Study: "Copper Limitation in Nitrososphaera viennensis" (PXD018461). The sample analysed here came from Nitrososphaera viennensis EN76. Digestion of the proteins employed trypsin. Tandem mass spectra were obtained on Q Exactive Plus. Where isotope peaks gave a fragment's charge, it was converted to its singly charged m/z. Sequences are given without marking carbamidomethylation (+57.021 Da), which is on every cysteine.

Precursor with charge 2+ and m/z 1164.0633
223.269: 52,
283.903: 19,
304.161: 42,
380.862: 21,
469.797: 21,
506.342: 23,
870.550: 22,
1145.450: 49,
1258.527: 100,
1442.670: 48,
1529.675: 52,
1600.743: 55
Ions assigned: y2 at 304.161 | y9 at 1145.450 | y10 at 1258.527 | y12 at 1442.670 | y13 at 1529.675 | y14 at 1600.743
Possible identities:
1. NITGVEIASAILHDVMEDDER, 0.90
PTMs: none
Chemical formula: C97H159N27O37S
Mass error: +0.4 ppm
Share of listed intensity explained: 68%
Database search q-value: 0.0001
Protein match: Putative guanosine polyphosphate pyrophosphohydrolase/synthetase (NVIE_011070, A0A060HP45)
Residues: 83-103
Taxon: Nitrososphaera viennensis